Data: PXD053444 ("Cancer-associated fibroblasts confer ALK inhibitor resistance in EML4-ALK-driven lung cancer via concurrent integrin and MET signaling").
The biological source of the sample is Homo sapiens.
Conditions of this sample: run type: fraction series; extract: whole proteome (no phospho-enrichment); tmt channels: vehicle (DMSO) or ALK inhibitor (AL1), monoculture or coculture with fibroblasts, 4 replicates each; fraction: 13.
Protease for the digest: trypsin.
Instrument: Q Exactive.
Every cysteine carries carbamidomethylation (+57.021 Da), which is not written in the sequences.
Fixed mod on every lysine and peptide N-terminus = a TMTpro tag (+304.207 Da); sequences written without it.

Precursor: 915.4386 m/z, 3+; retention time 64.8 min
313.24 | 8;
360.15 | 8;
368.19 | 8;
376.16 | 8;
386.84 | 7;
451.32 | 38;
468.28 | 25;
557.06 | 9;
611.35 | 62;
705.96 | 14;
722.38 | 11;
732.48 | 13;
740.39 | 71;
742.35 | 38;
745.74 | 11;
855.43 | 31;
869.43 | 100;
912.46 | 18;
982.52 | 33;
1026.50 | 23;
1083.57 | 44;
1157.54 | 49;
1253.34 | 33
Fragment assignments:
m/z 869.43: y4
m/z 740.39: y3
m/z 611.35: y2
m/z 1157.54: b8
m/z 1083.57: y6
m/z 451.32: y1
m/z 742.35: b4
m/z 982.52: y5
m/z 855.43: b5
m/z 468.28: b1
m/z 1026.50: b7
m/z 912.46: b6
m/z 722.38: y3-H2O
m/z 376.16: NNF internal
Sequences that fit: {"YGGCLGNMNNFETLEECK": "99%"}
Chemical formula: C104[13C]14H184N26[15N]4O38S3
Mass error: +1.4 ppm
Explained intensity: 83%
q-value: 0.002
Protein: Tissue factor pathway inhibitor (TFPI, P10646)
Residues: 155-172
Taxon: Homo sapiens